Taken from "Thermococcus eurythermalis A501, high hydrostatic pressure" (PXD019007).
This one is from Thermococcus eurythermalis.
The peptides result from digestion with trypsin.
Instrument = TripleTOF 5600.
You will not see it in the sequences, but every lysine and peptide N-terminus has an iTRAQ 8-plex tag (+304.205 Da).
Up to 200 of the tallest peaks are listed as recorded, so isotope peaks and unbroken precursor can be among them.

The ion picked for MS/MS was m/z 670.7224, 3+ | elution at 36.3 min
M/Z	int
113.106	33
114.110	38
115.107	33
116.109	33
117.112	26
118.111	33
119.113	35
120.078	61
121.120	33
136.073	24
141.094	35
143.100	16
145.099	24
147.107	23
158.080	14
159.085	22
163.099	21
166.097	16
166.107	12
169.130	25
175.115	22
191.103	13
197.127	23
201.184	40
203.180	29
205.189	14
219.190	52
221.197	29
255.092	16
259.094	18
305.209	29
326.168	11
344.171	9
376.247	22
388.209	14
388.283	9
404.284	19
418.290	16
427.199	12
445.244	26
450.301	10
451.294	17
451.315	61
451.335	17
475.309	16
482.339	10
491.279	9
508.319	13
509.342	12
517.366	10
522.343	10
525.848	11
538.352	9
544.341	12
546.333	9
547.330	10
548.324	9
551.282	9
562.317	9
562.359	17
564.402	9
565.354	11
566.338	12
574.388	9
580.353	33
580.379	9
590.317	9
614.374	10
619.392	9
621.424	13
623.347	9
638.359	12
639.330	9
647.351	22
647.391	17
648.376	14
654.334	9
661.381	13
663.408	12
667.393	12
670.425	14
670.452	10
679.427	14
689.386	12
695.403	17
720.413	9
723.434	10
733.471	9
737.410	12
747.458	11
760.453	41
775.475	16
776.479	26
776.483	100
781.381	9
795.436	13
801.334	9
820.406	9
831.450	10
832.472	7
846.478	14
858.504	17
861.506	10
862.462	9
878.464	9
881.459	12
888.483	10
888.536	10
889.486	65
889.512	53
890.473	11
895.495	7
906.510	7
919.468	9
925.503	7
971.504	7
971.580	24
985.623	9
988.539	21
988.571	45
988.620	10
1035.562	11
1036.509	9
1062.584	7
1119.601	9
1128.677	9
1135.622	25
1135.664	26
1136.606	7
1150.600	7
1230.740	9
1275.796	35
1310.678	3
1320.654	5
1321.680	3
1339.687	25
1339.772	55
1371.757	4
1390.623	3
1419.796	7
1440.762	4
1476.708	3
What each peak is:
mz,ion
451.315,y1+
580.353,y2+
679.427,y3+
776.483,y4+
376.247,b1+
475.309,b2+
647.351,b4+
760.453,b5+
889.486,b6+
988.571,b7+
1135.622,b8+
562.359,y2-H2O+
858.504,y5-NH3+
326.168,internal PVE
305.209,whole tag
113.106,reporter ion
114.110,reporter ion
115.107,reporter ion
116.109,reporter ion
117.112,reporter ion
118.111,reporter ion
119.113,reporter ion
121.120,reporter ion
Top hit: AVGDIEVFVPVEK (high)
Mods: only the fixed ones
Chemical formula: C79[13C]14H152N20[15N]2O26
Share of listed intensity explained: 31%
Bond coverage: 11 of 12
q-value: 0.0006
Protein's organism: Thermococcus eurythermalis
Neutral mass: 2009.145 Da
Order not shown by the fragments: G3-D4